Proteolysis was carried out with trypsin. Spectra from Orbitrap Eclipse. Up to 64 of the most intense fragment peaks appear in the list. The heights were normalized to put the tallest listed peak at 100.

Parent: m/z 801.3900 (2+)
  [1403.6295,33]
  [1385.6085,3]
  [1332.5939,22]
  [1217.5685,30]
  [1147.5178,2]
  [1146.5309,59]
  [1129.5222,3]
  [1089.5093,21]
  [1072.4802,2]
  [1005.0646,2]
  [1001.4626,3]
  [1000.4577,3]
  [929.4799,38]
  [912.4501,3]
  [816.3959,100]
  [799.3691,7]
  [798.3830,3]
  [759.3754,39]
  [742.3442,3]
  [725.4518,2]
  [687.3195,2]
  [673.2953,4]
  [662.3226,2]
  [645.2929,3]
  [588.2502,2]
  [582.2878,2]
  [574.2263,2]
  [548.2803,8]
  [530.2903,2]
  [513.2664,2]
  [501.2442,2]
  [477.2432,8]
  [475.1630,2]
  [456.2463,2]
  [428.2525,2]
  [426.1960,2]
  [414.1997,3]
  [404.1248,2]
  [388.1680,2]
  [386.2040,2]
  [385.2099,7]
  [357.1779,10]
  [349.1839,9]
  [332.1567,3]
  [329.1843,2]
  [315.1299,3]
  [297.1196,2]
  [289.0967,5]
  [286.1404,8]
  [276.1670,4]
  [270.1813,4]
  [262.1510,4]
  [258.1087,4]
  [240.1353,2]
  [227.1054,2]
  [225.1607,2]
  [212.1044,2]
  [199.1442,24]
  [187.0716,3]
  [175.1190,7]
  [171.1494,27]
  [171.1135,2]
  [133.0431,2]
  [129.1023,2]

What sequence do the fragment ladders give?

The neutral mass calculated from the precursor m/z 801.3900 and charge 2+ is 1600.765 Da.

Reading the y ions from the C-terminus, with water plus a proton (19.018) as the start:
y1 175.1190: +156.1012 = R
y2 262.1510: +87.0320 = S
y3 349.1839: +87.0329 = S
y4 477.2432: +128.0593 = Q
y5 548.2803: +71.0371 = A
y6 662.3226: +114.0423 = N
y7 759.3754: +97.0528 = P
y8 816.3959: +57.0205 = G
y9 929.4799: +113.0840 = L/I
y10 1089.5093: +160.0294 = C(+57.02)
y11 1146.5309: +57.0216 = G
y12 1217.5685: +71.0376 = A
y13 1332.5939: +115.0254 = D
y14 1403.6295: +71.0356 = A
From the end of the y ladder to the whole peptide (MH+): 198.14 = maybe V + V

b ions, from the N-terminus, starting at a proton (1.007):
b2 199.1442: +198.1369 = maybe V + V
b3 270.1813: +71.0371 = A
b4 385.2099: +115.0286 = D
b5 456.2463: +71.0364 = A
b6 513.2664: +57.0201 = G
b7 673.2953: +160.0289 = C(+57.02)

Partial sequence: <198.1369>ADAGC(+57.02)LGPNAQSSR. Read L as L or I.

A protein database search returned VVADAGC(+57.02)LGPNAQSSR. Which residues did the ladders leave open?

The gap of 198.1369 is VV, calculated 198.137.
Total: 1600.763 Da calculated, 1600.765 Da from the precursor.

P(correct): 99%
Labelled peaks: 816.3959 [y8] | 1146.5309 [y11] | 759.3754 [y7] | 929.4799 [y9] | 1403.6295 [y14] | 1217.5685 [y12] | 171.1494 [a2] | 199.1442 [b2] | 1332.5939 [y13] | 1089.5093 [y10] | 357.1779 [int VADA] | 349.1839 [y3] | 548.2803 [y5] | 477.2432 [y4] | 286.1404 [int VAD] | 175.1190 [y1] | 799.3691 [y8-NH3] | 385.2099 [b4] | 289.0967 [int AGC(+57.02)] | 258.1087 [int ADA] | 270.1813 [b3] | 262.1510 [y2] | 673.2953 [b7] | 645.2929 [y6-NH3] | 315.1299 [int ADAG] | 742.3442 [y7-NH3] | 332.1567 [y3-NH3] | 187.0716 [int AD] | 798.3830 [y8-H2O] | 912.4501 [y9-NH3] | 456.2463 [b5] | 662.3226 [y6] | 404.1248 [int DAGC(+57.02)] | 1072.4802 [y10-NH3] | 428.2525 [a5] | 171.1135 [int VA] | 388.1680 [int GC(+57.02)LG] | 133.0431 [Imm-C(cam)] | 513.2664 [b6] | 212.1044 [int PN]